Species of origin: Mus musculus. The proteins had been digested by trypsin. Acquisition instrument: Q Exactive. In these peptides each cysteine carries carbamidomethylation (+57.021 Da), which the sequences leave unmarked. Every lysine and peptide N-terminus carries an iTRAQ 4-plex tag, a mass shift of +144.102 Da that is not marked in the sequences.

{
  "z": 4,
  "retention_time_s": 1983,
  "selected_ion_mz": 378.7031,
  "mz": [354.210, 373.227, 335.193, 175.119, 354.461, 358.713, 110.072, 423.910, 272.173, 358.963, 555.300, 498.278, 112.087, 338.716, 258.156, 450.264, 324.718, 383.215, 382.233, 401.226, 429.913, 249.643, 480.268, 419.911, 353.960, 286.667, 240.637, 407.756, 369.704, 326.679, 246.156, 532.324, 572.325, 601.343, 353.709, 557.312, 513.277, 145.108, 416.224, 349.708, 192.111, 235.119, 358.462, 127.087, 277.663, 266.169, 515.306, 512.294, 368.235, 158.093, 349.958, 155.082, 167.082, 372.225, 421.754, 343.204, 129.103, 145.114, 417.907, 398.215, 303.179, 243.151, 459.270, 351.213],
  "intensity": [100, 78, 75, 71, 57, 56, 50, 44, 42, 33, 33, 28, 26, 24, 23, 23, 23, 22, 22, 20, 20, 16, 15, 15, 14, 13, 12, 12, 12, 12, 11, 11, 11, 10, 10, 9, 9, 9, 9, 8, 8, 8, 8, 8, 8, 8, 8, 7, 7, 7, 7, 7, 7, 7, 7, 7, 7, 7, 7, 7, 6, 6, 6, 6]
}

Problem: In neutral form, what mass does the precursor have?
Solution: Subtract 1.00728 from the m/z and multiply the result by 4: 1510.783 Da.

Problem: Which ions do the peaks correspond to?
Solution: y_1 +R at 175.119, y_4 +PSR at 515.306, y_4^2+ at 258.156, y_5 +G at 572.325, y_5^2+ at 286.667, y_6^2+ +P at 335.193, b_2 +GT at 303.179, b_4^2+ +TK at 338.716, y_1-17 at 158.093, y_3-17 at 401.226, y_4-17 at 498.278, y_4-17^2+ at 249.643, y_5-17 at 555.300, y_5-18^2+ at 277.663, y_6-17^2+ at 326.679, y_7-98^2+ at 369.704, b_5-98^2+ at 373.227, b_6-98^2+ at 421.754, b_7-98^2+ at 450.264, parent-98^4+ at 354.210, int PG-28 at 127.087, int PG at 155.082, int GPSR at 398.215, imm(R-17) at 112.087, cleaved tag at 145.108, parent-98^4+ M+1 at 354.461

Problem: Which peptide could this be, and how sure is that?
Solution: GTTKS(ph)PGPSRR, 98%

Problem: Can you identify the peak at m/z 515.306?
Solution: The ion observed at m/z 515.306 is y_4. It represents the last 4 residues (PSRR), charge 1+.

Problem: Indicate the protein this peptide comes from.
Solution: Serine/threonine-protein kinase DCLK1 (Dclk1, Q9JLM8), residues 294 to 304.

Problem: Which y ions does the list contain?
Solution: y1, y4, y5 and y6.

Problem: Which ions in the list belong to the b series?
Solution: b2 and b4.